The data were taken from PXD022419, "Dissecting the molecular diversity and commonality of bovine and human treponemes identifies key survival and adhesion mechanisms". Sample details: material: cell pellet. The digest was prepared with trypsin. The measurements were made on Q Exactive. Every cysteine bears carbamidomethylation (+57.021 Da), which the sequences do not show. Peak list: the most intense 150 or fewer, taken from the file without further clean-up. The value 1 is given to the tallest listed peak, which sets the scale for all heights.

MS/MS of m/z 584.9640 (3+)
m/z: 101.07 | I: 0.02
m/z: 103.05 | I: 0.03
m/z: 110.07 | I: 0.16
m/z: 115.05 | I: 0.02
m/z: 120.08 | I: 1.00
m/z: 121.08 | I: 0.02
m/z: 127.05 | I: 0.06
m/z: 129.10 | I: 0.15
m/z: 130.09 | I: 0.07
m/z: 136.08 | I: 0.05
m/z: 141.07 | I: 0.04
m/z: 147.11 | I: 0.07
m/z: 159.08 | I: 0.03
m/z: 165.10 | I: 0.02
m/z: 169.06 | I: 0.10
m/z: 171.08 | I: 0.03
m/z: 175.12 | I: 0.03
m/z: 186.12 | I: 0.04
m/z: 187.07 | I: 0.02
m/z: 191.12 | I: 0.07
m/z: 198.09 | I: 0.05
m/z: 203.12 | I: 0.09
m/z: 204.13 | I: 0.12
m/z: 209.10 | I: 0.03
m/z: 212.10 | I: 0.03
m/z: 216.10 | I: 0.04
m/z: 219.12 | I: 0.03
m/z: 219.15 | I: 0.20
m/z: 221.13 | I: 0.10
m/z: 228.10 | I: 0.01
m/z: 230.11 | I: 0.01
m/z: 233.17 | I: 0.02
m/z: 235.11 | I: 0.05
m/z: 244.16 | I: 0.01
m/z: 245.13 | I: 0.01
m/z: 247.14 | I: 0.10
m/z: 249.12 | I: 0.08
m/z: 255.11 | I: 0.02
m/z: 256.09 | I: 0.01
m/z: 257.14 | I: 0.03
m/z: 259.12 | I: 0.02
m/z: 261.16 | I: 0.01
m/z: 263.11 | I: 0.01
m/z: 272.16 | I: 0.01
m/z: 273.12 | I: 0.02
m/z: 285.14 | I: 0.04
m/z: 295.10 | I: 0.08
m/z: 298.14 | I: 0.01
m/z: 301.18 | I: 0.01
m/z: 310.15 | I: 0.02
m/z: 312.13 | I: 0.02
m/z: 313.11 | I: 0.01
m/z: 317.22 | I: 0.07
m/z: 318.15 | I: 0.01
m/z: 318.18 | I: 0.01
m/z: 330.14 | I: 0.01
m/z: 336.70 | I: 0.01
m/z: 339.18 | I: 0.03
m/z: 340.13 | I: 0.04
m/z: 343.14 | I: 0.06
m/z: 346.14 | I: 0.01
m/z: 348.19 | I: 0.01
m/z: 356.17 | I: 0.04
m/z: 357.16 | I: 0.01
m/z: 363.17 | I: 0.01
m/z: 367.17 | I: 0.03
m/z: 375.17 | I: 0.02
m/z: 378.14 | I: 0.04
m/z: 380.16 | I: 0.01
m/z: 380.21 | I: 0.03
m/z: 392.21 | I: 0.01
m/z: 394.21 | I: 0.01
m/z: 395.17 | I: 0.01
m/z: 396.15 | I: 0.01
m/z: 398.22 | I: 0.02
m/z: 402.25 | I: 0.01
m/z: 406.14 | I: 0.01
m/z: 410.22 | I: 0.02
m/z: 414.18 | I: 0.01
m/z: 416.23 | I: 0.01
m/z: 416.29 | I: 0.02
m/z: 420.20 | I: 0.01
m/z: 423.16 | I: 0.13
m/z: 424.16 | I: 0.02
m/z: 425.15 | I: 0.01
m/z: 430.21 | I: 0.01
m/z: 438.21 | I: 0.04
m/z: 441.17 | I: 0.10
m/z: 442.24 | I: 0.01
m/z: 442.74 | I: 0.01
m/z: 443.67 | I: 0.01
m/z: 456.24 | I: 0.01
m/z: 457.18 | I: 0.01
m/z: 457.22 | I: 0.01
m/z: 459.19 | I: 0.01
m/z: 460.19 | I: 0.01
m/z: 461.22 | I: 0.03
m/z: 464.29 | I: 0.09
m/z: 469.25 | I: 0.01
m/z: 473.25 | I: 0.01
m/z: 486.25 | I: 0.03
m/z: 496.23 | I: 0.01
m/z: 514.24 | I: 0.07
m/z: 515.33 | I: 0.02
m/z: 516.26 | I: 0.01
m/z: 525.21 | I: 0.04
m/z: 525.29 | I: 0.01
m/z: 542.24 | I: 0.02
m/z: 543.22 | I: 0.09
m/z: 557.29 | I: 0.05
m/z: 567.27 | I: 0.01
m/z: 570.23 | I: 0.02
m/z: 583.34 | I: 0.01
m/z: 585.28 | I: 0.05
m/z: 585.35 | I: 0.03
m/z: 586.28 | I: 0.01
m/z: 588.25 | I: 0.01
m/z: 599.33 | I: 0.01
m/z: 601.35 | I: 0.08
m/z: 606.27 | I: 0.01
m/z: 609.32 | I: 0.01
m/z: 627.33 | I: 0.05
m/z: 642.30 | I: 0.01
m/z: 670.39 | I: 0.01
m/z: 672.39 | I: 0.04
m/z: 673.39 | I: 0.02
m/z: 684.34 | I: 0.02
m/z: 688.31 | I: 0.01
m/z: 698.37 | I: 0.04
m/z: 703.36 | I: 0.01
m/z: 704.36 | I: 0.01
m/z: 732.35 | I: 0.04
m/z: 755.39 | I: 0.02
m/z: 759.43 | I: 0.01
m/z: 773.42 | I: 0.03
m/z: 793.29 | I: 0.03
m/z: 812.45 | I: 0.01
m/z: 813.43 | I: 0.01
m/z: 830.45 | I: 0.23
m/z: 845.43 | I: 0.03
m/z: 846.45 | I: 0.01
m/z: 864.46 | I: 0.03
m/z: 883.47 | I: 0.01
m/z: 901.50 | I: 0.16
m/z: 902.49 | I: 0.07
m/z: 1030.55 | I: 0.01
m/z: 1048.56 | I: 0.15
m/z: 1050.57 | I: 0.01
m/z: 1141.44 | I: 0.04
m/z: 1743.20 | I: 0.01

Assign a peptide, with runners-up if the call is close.
EGGNTFVFAGTAHFLGK (0.99)

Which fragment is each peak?
110.07 immonium H
115.05 internal GG
120.08 immonium F
121.08 immonium F M+1
129.10 y_1-H2O
130.09 y_1-NH3
147.11 y_1
159.08 a_2
169.06 b_2-H2O
186.12 y_2-H2O
187.07 b_2
204.13 y_2
209.10 internal AH
212.10 internal AGT-H2O
216.10 a_3
219.15 internal FV-CO
221.13 internal TF-CO
230.11 internal AGT
233.17 internal FL-CO
247.14 internal FV
249.12 internal TF
255.11 internal GNT-H2O
257.14 internal HF-CO
261.16 internal FL
273.12 internal GNT
285.14 internal HF
301.18 y_5 2+
310.15 internal TAH
317.22 y_3
318.18 internal VFA
330.14 internal GGNT
336.70 y_6 2+
340.13 b_4-H2O
348.19 internal TFV
356.17 internal AHF
363.17 internal NTF
367.17 internal GTAH
394.21 internal FVF
398.22 internal HFL
441.17 b_5-H2O
442.24 y_9-H2O 2+
442.74 y_9-NH3 2+
457.22 internal TAHF
459.19 b_5
464.29 y_4
469.25 internal AHFL
588.25 b_6-H2O
601.35 y_5
672.39 y_6
673.39 y_6 M+1
698.37 y_13 2+
755.39 y_14 2+
773.42 y_7
812.45 y_8-H2O
813.43 y_8-NH3
830.45 y_8
883.47 y_9-H2O
901.50 y_9
1030.55 y_10-H2O
1048.56 y_10